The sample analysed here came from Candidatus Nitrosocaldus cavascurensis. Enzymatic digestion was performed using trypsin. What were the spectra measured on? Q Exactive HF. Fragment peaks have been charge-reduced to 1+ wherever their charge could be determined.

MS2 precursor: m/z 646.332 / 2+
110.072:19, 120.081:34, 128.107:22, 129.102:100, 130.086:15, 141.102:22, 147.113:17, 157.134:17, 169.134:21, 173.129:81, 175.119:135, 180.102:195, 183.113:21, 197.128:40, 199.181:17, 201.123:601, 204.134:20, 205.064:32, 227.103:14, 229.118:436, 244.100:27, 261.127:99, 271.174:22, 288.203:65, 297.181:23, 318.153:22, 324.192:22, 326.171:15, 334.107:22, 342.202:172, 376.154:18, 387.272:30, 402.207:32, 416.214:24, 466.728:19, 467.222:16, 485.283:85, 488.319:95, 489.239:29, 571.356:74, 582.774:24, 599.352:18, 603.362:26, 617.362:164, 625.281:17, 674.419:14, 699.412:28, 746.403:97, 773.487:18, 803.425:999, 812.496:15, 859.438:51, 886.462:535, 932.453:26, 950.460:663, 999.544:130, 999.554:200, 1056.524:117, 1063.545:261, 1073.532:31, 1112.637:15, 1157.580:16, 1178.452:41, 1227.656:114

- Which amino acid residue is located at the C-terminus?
  R = arginine.

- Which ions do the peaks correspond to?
  175.119 -> y1, 288.203 -> y2, 387.272 -> y3, 488.319 -> y4, 617.362 -> y5, 746.403 -> y6, 803.425 -> y7, 950.460 -> y8, 1063.545 -> y9, 229.118 -> b2, 342.202 -> b3, 489.239 -> b4, 271.174 -> y2-NH3, 599.352 -> y5-H2O, 886.462 -> y8-CH4SO, 932.453 -> y8-H2O, 466.728 -> y8-H2O(2+), 467.222 -> y8-NH3(2+), 999.544 -> y9-CH4SO, 1112.637 -> y10-CH4SO, 324.192 -> b3-H2O, 201.123 -> a2, 205.064 -> internal M[+15.9949]G, 261.127 -> internal IM[+15.9949], 334.107 -> internal M[+15.9949]GE

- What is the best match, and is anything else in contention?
  DIIM[+15.9949]GEETVIR
How sure: 99%

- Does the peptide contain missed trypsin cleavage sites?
  Zero missed sites.